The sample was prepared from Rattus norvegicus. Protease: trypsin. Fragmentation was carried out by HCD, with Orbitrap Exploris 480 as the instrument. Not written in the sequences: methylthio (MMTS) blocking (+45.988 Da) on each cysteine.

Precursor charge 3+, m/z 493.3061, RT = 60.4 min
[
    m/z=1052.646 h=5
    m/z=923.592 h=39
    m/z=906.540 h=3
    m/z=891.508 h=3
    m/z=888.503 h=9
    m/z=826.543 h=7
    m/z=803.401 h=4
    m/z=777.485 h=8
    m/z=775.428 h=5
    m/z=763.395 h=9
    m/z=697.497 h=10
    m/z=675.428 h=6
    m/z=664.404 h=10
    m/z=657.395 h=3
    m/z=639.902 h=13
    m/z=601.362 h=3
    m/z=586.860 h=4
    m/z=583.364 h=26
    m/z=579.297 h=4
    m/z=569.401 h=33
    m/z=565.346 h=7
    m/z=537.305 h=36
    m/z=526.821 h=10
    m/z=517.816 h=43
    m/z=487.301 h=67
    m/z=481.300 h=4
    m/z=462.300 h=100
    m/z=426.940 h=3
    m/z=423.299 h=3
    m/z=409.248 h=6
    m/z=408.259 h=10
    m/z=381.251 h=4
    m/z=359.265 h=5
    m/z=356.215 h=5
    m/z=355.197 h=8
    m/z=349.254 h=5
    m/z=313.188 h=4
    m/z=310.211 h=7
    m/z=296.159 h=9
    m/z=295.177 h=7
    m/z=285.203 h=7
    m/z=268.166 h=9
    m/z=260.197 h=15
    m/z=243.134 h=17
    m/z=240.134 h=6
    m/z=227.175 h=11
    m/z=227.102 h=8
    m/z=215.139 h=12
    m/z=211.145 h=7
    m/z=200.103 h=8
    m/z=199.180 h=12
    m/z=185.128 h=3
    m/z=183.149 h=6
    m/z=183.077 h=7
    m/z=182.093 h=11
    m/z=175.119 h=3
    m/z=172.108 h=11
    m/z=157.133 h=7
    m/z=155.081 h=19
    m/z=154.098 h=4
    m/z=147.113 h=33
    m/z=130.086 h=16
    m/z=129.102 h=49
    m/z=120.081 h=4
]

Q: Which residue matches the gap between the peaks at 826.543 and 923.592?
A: Here the gap is 97.049, a match for proline (P) with its residue mass of 97.053.

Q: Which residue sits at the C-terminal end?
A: K, lysine.

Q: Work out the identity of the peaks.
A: {"147.113": "y1 +K", "260.197": "y2 +L", "359.265": "y3 +V", "569.401": "y5 +PI", "285.203": "y5++", "697.497": "y6 +K", "349.254": "y6++", "826.543": "y7 +E", "923.592": "y8 +P", "462.300": "y8++", "526.821": "y9++ +E", "583.364": "y10++ +L", "639.902": "y11++ +I", "426.940": "y11+++", "675.428": "y12++ +A", "200.103": "b2 +QA", "313.188": "b3 +I", "129.102": "y1-H2O", "130.086": "y1-NH3", "517.816": "y9-H2O++", "182.093": "b2-H2O", "183.077": "b2-NH3", "295.177": "b3-H2O", "296.159": "b3-NH3", "408.259": "b4-H2O", "409.248": "b4-NH3", "537.305": "b5-H2O", "763.395": "b7-H2O", "657.395": "b12-H2O++", "172.108": "a2", "487.301": "p-H2O+++", "157.133": "AI-CO internal", "183.149": "PI-CO internal", "185.128": "AI internal", "199.180": "IL-CO internal", "211.145": "PI internal", "215.139": "LE-CO internal", "227.102": "EP internal", "227.175": "IL internal", "243.134": "LE internal", "310.211": "PIV internal", "355.197": "PEK internal", "356.215": "ILE internal", "423.299": "PIVL internal", "664.404": "PEKPIV internal"}

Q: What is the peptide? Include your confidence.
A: QAILEPEKPIVLK - 99%